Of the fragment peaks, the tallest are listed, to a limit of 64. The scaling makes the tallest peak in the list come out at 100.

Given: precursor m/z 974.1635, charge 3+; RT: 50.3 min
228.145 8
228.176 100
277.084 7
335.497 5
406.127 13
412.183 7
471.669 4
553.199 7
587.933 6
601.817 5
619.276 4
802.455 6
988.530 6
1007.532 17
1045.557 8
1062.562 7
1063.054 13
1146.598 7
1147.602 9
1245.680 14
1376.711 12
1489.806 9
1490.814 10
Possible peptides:
1. M(ox)EEFLLQPGEQILMVTGWHTLYLR	90%
Modifications: oxidation on M1; Molecular formula: C134H206N32O37S2; Calculated mass: 2919.4663 Da; Precursor mass error: +0.8 ppm; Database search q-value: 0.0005; Protein match: Jacalin-type lectin domain-containing protein (A0A3Q2GSZ5); Order taken from the database: M1-E2, L5-Q7, P8-I12, H19-R24
Fragment matches:
b2	277.084
b3	406.127
int(QPGE)	412.183
b4	553.199
y6	802.455
y7	988.530
y17++	1007.532
y8	1045.557
y18-H2O++	1062.562
y18-NH3++	1063.054
y9	1146.598
y9 M+1	1147.602
y10	1245.680
y11	1376.711
y12	1489.806
y12 M+1	1490.814

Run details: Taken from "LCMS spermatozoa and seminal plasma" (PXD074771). The biological source of the sample is Equus caballus. Sample details: material: spermatozoa (semen pellet). Protease for the digest: trypsin. Fragmentation was carried out by HCD, with Q Exactive HF as the instrument.